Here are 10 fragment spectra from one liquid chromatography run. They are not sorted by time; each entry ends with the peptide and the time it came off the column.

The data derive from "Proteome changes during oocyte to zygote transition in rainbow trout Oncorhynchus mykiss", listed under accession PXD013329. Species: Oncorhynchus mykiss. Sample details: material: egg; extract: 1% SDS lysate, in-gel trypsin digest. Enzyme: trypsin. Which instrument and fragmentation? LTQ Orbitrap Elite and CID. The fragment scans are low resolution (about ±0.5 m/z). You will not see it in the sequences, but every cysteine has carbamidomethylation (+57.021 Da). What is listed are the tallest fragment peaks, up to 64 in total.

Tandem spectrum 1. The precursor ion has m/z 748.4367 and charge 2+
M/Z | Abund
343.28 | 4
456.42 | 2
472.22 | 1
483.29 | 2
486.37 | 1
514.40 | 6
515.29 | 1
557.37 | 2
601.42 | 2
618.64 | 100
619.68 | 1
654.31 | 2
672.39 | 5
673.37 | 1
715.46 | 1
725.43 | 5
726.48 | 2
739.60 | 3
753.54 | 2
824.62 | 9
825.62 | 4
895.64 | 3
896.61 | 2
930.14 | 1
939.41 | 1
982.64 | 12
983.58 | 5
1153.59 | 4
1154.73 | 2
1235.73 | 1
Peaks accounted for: y3 (343.28); b5 (514.40); b5 isotope (515.29); y5 (557.37); b6 (601.42); y13(2+) (618.64); b7 (672.39); b7 isotope (673.37); b8-H2O (725.43); precursor-H2O(2+) (739.60); y8 (824.62); y8 isotope (825.62); y9 (895.64); y9 isotope (896.61); y10 (982.64); y10 isotope (983.58); b12 (1153.59); b12 isotope (1154.73)
Putative peptide: FLPGVSAAPVTLPAR, probability 99%
RT (min): 54.9

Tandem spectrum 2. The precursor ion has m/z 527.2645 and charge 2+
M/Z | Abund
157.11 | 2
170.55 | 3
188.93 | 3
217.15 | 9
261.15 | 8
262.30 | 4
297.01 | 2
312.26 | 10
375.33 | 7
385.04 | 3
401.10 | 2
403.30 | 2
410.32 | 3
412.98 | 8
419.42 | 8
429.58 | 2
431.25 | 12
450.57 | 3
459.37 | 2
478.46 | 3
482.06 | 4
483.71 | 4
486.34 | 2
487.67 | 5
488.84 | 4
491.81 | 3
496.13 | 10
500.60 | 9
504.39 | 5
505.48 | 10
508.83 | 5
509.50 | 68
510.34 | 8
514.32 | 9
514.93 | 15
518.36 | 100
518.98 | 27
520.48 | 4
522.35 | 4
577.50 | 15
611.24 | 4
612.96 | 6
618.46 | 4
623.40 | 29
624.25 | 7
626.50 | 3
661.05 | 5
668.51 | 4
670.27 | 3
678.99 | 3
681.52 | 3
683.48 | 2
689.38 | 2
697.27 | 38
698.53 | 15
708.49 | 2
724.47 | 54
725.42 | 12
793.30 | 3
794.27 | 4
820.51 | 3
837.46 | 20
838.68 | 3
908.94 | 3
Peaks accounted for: b2 (217.15); y2 (261.15); b3-H2O or y5(2+) (312.26); y3 (375.33); a4 (403.30); b4 (431.25); b5-H2O (514.32); precursor-H2O(2+) (518.36); y4 (522.35); y5 (623.40); y5 isotope (624.25); y6 (724.47); y6 isotope (725.42); y7-NH3 (820.51); y7 (837.46)
Putative peptide: DTLTTFNNK, probability 98%
RT (min): 40.7

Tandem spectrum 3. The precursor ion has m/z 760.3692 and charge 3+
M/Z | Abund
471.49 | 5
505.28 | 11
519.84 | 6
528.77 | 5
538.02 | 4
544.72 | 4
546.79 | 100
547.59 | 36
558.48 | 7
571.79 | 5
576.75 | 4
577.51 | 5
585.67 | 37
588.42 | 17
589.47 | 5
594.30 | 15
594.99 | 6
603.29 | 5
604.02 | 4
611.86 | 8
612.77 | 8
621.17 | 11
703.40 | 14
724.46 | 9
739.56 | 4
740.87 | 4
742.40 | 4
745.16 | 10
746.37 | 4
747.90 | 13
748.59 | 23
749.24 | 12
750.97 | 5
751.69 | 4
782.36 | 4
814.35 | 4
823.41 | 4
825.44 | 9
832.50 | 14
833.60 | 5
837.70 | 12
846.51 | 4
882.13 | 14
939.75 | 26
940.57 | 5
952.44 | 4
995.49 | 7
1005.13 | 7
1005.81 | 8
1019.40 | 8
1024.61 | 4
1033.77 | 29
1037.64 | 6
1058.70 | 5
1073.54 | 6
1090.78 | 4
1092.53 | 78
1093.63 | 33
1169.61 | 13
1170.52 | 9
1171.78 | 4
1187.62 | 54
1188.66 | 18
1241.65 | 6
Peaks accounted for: y10(2+) (546.79); b11-H2O(2+) or b11-NH3(2+) (585.67); y6 (588.42); y6 isotope (589.47); b11(2+) or y11-H2O(2+) (594.30); y11(2+) (603.29); y7 (703.40); b13(2+) (724.46); y15(2+) (825.44); y8 (832.50); y8 isotope (833.60); b15(2+) (846.51); y16(2+) (882.13); y17(2+) (939.75); y9 (995.49); y18(2+) (1005.13); y19(2+) (1033.77); y20(2+) (1090.78); y10 (1092.53); y10 isotope (1093.63); b11-H2O (1169.61); b11-H2O isotope (1170.52); b11 (1187.62); b11 isotope (1188.66)
Putative peptide: VNGMDISKDNLPYEDPSGSIK, probability 99%
RT (min): 49.7

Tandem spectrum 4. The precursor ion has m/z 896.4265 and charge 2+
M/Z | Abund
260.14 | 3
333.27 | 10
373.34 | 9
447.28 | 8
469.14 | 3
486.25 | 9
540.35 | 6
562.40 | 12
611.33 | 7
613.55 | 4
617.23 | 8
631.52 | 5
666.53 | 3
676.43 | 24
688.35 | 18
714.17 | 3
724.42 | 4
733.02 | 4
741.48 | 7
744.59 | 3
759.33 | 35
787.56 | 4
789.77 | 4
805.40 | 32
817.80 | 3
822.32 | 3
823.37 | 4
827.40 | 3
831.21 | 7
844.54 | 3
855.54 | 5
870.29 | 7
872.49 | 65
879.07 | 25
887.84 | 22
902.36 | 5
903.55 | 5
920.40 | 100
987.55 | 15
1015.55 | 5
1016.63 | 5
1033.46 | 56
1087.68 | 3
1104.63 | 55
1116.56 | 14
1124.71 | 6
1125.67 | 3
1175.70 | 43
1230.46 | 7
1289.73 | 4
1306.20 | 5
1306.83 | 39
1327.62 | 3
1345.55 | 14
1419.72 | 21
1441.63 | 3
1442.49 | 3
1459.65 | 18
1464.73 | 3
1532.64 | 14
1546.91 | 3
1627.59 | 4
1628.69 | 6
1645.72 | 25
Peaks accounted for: b2 (260.14); y2 (333.27); b3 (373.34); y3 (447.28); b4-NH3 (469.14); b4 (486.25); y4 (562.40); b5 (617.23); y5 (676.43); b6 (688.35); b7-H2O (741.48); b7 (759.33); y6 (805.40); a8 (844.54); b8-NH3 (855.54); b8 (872.49); y7-H2O (902.36); y7 (920.40); b9 (987.55); y8-H2O (1015.55); y8 (1033.46); y9 (1104.63); b10 (1116.56); y10 (1175.70); b11 (1230.46); y11 (1306.83); b12-H2O (1327.62); b12 (1345.55); y12 (1419.72); b13-H2O (1441.63); b13-H2O isotope (1442.49); b13 (1459.65); y13 (1532.64); b14-NH3 (1628.69); b14 (1645.72)
Putative peptide: MQIIMAALDENDNWK, probability 99%
RT (min): 62.1

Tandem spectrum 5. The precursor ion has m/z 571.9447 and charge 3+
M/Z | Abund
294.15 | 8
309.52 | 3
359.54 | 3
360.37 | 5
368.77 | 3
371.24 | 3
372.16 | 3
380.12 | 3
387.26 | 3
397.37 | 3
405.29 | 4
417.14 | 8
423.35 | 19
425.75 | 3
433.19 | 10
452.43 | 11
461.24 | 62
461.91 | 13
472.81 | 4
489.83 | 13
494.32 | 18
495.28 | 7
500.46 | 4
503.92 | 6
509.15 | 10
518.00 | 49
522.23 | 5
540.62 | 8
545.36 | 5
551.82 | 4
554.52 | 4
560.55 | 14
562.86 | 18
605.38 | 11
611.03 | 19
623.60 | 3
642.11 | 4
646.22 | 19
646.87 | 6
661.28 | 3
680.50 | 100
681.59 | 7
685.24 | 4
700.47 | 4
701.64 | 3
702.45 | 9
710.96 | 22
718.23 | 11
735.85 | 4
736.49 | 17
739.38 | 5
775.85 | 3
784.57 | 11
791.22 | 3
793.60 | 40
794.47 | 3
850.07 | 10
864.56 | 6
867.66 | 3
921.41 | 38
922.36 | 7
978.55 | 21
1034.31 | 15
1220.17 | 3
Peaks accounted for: y2 (294.15); b7(2+) (368.77); y6(2+) (397.37); y3-H2O (405.29); y3 (423.35); b8(2+) (425.75); y7(2+) (433.19); b9-H2O(2+) (452.43); b9(2+) (461.24); y8(2+) (489.83); y4 (494.32); y4 isotope (495.28); b10(2+) (518.00); b5 (522.23); b6-H2O (605.38); b11(2+) (611.03); b12(2+) (646.22); y5 (680.50); y5 isotope (681.59); b13(2+) (710.96); b7 (736.49); y6 (793.60); y6 isotope (794.47); y7 (864.56); b9 (921.41); b9 isotope (922.36); y8 (978.55); b10 (1034.31)
Putative peptide: M[Oxidation]ASSETINAIWAEFK, probability 99%
RT (min): 64.1

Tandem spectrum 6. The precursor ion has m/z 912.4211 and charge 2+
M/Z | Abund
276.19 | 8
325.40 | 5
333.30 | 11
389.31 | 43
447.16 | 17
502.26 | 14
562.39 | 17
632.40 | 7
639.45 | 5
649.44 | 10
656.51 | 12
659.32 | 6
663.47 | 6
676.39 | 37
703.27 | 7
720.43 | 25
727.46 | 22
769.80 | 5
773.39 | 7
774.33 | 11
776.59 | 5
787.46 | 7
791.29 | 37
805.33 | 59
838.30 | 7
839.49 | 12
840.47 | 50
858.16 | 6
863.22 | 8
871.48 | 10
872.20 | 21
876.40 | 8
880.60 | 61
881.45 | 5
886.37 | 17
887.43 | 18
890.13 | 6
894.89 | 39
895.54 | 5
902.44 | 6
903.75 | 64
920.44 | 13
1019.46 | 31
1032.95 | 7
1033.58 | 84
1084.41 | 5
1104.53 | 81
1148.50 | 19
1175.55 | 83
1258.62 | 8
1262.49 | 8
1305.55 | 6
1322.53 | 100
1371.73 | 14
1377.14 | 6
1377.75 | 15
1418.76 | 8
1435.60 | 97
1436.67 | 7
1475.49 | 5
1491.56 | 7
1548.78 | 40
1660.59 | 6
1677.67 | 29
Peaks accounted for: b2 (276.19); y2 (333.30); b3 (389.31); y3 (447.16); b4 (502.26); y4 (562.39); b5-NH3 (632.40); b5 (649.44); y5-NH3 (659.32); y5 (676.39); b6-NH3 (703.27); b6 (720.43); b7-H2O (773.39); b7-NH3 (774.33); y6-H2O (787.46); b7 (791.29); y6 (805.33); a8 (876.40); b8-H2O (886.37); b8-NH3 (887.43); y7-H2O (902.44); precursor-H2O(2+) (903.75); y7 (920.44); b9 (1019.46); y8 (1033.58); y9 (1104.53); b10 (1148.50); y10 (1175.55); b11 (1262.49); y11-NH3 (1305.55); y11 (1322.53); b12 (1377.75); y12-NH3 (1418.76); y12 (1435.60); y12 isotope (1436.67); b13 (1491.56); y13 (1548.78); b14-NH3 (1660.59); b14 (1677.67)
Putative peptide: M[Oxidation]QIIM[Oxidation]AALDENDNWK, probability 99%
RT (min): 52.9

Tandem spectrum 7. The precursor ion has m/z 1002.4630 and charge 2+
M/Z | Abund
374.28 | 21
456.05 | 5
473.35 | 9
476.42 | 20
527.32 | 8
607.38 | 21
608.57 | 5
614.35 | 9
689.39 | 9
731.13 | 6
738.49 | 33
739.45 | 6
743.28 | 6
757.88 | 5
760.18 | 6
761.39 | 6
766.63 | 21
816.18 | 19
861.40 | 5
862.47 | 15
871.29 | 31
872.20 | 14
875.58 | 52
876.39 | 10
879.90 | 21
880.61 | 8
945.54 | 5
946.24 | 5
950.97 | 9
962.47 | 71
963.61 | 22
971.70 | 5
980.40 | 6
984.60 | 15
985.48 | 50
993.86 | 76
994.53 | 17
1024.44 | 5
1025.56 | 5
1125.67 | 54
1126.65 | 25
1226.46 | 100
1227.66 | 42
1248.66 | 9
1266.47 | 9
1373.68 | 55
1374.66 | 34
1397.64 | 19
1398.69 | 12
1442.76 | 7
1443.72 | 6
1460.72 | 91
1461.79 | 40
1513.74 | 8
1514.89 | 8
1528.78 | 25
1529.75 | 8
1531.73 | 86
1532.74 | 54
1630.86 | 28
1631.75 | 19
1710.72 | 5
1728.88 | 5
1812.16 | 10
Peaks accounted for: b3 (374.28); b4 (473.35); y4 (476.42); b5-NH3 (527.32); y5 (607.38); y5 isotope (608.57); b6-NH3 (614.35); y12(2+) (731.13); y6 (738.49); y6 isotope (739.45); b7-NH3 (761.39); y13(2+) (766.63); y14(2+) (816.18); b8-H2O (861.40); b8-NH3 (862.47); y7 (875.58); y7 isotope (876.39); y15(2+) (879.90); y8 (962.47); y8 isotope (963.61); precursor-H2O(2+) (993.86); b9-H2O (1024.44); y9 (1125.67); y9 isotope (1126.65); b11-H2O (1248.66); y11 (1373.68); y11 isotope (1374.66); b12 (1397.64); b12 isotope (1398.69); y12-H2O (1442.76); y12 (1460.72); y12 isotope (1461.79); y13-H2O (1513.74); y13-H2O isotope (1514.89); b13 (1528.78); b13 isotope (1529.75); y13 (1531.73); y13 isotope (1532.74); y14 (1630.86); y14 isotope (1631.75); b15-H2O (1710.72); b15 (1728.88)
Putative peptide: NMQVASFTYSHMMSLTR, probability 99%
RT (min): 57.6

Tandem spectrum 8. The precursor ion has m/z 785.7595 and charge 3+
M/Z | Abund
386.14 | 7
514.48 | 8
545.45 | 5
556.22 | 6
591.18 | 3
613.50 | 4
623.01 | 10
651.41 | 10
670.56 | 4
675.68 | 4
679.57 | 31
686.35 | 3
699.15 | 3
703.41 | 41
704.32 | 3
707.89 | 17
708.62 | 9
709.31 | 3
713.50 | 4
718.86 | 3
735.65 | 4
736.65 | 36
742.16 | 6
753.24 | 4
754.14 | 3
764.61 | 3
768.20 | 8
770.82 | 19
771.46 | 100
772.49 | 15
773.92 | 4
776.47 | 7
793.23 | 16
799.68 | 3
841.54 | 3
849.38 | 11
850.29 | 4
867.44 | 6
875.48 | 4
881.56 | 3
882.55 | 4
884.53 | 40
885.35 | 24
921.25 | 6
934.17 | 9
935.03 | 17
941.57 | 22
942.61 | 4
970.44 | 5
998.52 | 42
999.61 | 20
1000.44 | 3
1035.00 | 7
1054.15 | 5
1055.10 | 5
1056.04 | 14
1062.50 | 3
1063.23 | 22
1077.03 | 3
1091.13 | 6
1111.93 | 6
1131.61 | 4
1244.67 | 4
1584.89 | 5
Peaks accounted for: y5 (545.45); b10(2+) (623.01); b11(2+) (679.57); b12(2+) (707.89); b13(2+) (736.65); y7 (771.46); y7 isotope (772.49); b14(2+) (793.23); b15(2+) (841.54); y8-NH3 (867.44); y8 (884.53); y8 isotope (885.35); y9 (941.57); y9 isotope (942.61); y10 (998.52); y10 isotope (999.61); b19(2+) (1056.04); b20(2+) (1091.13); b9 (1131.61); b10 (1244.67); b14 (1584.89)
Putative peptide: TYVYKYEALLLGGLPEEGLAR, probability 99%
RT (min): 65.2

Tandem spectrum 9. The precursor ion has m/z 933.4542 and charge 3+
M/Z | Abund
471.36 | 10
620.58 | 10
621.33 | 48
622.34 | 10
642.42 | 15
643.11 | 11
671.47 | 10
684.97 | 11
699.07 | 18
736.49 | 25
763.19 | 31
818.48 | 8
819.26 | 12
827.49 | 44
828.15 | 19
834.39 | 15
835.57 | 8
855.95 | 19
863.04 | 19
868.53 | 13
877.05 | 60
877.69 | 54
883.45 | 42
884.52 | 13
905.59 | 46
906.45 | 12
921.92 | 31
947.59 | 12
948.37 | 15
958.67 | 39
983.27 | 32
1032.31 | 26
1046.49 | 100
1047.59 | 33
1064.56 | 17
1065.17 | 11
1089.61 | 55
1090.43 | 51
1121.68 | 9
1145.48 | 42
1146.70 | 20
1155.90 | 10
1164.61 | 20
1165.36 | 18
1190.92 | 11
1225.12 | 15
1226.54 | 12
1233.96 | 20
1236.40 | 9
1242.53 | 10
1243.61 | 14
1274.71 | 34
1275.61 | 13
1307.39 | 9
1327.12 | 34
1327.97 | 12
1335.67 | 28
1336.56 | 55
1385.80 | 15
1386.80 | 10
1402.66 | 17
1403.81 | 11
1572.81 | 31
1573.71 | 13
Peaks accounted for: b5 (471.36); y5 (621.33); y5 isotope (622.34); b13(2+) (642.42); b7 (671.47); b14(2+) (699.07); y6 (736.49); b15(2+) (763.19); b16-H2O(2+) (818.48); b16(2+) (827.49); b8 (834.39); b8 isotope (835.57); b17(2+) (877.05); y7 (883.45); y7 isotope (884.52); b9 (905.59); b9 isotope (906.45); y16(2+) (947.59); b18(2+) (958.67); y17(2+) (983.27); b19(2+) (1032.31); y8 (1046.49); y8 isotope (1047.59); y18(2+) (1064.56); b11 or b20(2+) (1089.61); y9 (1145.48); y20(2+) (1164.61); b12 (1226.54); y22(2+) (1242.53); y10 (1274.71); y10 isotope (1275.61); y23(2+) (1307.39); y24(2+) (1335.67); y11 (1402.66); y11 isotope (1403.81); y13 (1572.81); y13 isotope (1573.71)
Putative peptide: KGEGVSLYAPSHGLQEVYFDSNSWK, probability 99%
RT (min): 57.0

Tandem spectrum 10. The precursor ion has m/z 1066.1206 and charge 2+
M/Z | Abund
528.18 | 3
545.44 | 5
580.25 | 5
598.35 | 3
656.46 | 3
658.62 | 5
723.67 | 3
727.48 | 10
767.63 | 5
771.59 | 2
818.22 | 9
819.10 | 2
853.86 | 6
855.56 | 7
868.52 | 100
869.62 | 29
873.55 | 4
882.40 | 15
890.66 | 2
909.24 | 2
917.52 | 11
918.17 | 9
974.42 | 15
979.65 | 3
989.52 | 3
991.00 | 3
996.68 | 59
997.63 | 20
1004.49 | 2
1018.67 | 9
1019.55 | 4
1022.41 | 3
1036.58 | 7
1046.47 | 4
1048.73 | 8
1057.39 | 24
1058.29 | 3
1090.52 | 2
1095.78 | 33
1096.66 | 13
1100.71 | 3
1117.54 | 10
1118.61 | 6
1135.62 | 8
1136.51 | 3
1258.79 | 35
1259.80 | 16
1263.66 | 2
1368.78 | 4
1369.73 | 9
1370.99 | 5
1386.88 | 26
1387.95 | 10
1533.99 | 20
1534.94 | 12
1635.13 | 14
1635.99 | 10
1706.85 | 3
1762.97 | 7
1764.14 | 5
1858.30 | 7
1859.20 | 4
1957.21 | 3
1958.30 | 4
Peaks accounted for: y5 (545.44); b7 (598.35); y6 (658.62); b8-H2O (727.48); y13(2+) (767.63); y7 (771.59); y14(2+) (818.22); b9-H2O (855.56); y8 (868.52); y8 isotope (869.62); b9 (873.55); y16(2+) (882.40); y17(2+) (917.52); y18(2+) (974.42); y9-NH3 (979.65); y9 (996.68); y9 isotope (997.63); b10-H2O (1018.67); b10 (1036.58); precursor-H2O(2+) (1057.39); y10 (1095.78); y10 isotope (1096.66); b11-H2O (1117.54); b11 (1135.62); b11 isotope (1136.51); y11 (1258.79); y11 isotope (1259.80); b12 (1263.66); y12-H2O (1368.78); y12 (1386.88); y12 isotope (1387.95); y13 (1533.99); y13 isotope (1534.94); y14 (1635.13); y14 isotope (1635.99); y16 (1762.97); y16 isotope (1764.14); b19 (1957.21); b19 isotope (1958.30)
Putative peptide: ALLAGATFQYVKPLLAAEVR, probability 99%
RT (min): 64.8